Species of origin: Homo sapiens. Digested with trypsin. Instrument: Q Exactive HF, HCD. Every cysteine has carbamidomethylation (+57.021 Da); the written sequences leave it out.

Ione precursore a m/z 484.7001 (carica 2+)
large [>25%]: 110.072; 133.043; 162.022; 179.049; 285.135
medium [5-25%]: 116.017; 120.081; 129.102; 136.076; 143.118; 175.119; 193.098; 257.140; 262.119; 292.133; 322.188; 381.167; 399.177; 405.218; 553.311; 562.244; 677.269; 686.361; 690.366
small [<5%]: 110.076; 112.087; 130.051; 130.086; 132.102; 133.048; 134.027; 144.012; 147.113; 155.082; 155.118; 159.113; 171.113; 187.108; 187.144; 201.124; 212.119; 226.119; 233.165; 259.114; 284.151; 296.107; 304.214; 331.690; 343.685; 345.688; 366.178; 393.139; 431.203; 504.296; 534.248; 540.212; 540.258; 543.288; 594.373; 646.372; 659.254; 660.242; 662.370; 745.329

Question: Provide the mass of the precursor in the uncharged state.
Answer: Evaluating 2 × (m/z − 1.00728) gives 967.386 Da.

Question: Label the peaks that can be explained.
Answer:
179.049  y1+ +C
292.133  y2+ +I
285.135  b2+ +HF
399.177  b3+ +N
562.244  b4+ +Y
677.269  b5+ +D
381.167  b3-H2O+
659.254  b5-H2O+
660.242  b5-NH3+
257.140  a2+
534.248  a4+
262.119  FN internal
393.139  NYD internal
540.212  FNYD internal
110.072  imm H
120.081  imm F
133.043  imm C(cam)
136.076  imm Y

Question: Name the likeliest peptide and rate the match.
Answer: HFNYDIC
Reliability: high
Also possible: nothing close

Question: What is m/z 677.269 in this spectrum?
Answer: Identity of m/z 677.269: b5+ - the first 5 residues (HFNYD), charge 1+.